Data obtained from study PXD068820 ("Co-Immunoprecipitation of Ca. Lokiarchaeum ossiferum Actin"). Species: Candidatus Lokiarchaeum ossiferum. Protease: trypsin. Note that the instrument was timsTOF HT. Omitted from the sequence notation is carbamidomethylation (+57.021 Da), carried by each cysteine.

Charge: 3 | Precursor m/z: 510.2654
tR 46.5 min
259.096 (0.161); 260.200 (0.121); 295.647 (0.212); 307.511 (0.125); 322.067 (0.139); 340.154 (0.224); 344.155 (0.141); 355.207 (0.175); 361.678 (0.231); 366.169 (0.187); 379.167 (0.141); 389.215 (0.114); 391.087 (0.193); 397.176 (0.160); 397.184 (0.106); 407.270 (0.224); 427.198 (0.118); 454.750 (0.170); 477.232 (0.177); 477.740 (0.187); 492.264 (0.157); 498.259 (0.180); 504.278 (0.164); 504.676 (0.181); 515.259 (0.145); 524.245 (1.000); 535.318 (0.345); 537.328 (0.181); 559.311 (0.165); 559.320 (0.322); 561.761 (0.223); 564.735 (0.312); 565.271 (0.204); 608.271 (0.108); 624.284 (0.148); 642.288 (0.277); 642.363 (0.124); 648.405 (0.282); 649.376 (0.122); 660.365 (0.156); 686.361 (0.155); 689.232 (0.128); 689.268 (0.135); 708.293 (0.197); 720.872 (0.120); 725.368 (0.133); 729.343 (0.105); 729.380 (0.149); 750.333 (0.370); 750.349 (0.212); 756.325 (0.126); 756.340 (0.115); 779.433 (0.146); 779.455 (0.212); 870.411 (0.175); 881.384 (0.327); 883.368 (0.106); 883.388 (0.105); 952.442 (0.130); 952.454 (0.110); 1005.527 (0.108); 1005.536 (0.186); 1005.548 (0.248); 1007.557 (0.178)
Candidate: ASEHVPEMIQFIK - 0.99
Elemental formula: C69H109N17O20S
Theoretical neutral mass: 1527.7755 Da
Error: -0.8 ppm
Protein match: Cysteine--tRNA ligase (cysS, A0ABY6HU30)
Observed mass: 1527.774 Da
Assigned peaks:
y2	260.20
y3	407.27
y7++	454.75
b5	524.25
y4	535.32
b10++	561.76
y5	648.41
y12-NH3++	720.87
y12++	729.38
b7	750.35
y6	779.46
b8	881.38
y8	1005.55